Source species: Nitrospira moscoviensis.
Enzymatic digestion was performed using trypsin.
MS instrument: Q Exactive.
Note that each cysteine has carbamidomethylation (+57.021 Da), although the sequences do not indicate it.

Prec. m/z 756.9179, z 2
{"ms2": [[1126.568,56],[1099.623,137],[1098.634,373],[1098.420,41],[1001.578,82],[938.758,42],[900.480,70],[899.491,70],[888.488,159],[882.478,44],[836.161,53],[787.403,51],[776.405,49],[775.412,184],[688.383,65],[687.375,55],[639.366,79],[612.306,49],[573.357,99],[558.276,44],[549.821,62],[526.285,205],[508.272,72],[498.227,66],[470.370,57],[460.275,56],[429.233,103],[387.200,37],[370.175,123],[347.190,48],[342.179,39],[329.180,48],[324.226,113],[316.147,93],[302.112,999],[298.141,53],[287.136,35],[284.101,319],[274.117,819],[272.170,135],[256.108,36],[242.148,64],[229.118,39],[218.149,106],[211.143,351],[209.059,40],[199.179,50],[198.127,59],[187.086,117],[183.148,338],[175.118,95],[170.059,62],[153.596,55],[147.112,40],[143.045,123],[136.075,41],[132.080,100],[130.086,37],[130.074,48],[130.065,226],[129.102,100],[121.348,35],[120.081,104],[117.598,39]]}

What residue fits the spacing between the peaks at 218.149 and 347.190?
Subtraction gives 129.041, which matches the residue mass of glutamate (E) (129.043).

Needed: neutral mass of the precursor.
The calculation (m/z − 1.00728) × 2 returns 1511.821 Da.

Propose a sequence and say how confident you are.
DWLPLLSDLLEAK
Match confidence: almost certain

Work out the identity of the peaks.
147.112,y1
218.149,y2
347.190,y3
460.275,y4
573.357,y5
688.383,y6
775.412,y7
1001.578,y9
1098.634,y10
549.821,y10++
302.112,b2
129.102,y1-H2O
130.086,y1-NH3
329.180,y3-H2O
284.101,b2-H2O
274.117,a2
387.200,a3
183.148,int LP-CO
211.143,int LP
229.118,int DL
316.147,int LSD
324.226,int LPL
429.233,int LLSD
526.285,int PLLSD
639.366,int PLLSDL

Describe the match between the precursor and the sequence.
The mass error is -1.5 ppm, as the calculated m/z is 756.9190.

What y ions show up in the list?
y1, y2, y3, y4, y5, y6, y7, y9 and y10.

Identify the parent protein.
Putative Response regulator with HD domain (NITMOv2_1447, A0A0K2GAG8), residues 181 to 193.

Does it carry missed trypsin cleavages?
There are none.